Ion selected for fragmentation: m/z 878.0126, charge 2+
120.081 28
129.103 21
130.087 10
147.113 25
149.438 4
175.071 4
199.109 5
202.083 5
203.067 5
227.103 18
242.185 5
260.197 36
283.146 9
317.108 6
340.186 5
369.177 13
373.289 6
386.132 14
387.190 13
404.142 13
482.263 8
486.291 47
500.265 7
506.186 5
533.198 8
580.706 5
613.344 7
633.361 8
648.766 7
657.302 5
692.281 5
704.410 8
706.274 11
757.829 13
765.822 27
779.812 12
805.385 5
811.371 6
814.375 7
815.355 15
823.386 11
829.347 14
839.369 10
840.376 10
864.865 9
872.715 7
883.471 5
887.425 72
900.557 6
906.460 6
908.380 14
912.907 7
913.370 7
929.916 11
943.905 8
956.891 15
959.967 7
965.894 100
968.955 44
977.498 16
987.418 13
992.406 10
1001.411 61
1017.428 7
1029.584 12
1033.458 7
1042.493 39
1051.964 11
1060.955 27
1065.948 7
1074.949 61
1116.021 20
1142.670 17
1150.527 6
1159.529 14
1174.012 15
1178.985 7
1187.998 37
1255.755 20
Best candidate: GDITILIETPTDILKI - 90%
Molecular formula: C80H139N17O26
Monoisotopic mass: 1754.0077 Da
Share of listed intensity explained: 12%
Backbone bonds with an ion: 6 of 15
Taxon: Cellulophaga lytica
Neutral mass: 1754.011 Da
Order not fixed by the main ion series: G1-T4, T9-L14, K15-I16
Peak assignments: y2-H2O at 242.19; y2 at 260.20; b4-H2O at 369.18; b4 at 387.19; b5-H2O at 482.26; b5 at 500.27; b6 at 613.34; y8 at 900.56; y9 at 1029.58; y10 at 1142.67; y11 at 1255.76

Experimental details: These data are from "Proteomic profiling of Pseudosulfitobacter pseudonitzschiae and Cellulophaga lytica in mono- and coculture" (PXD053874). The study's record names Cellulophaga lytica and Pseudosulfitobacter pseudonitzschiae. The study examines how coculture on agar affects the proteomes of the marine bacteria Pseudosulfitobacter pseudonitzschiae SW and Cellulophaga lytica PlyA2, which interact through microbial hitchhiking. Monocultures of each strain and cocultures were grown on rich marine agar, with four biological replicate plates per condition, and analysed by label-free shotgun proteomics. Experimental condition: material: cells from agar colonies; medium: RMAR agar (1.2% agar). Digestion was done with trypsin. MS/MS on Orbitrap Exploris 480, fragmentation by HCD.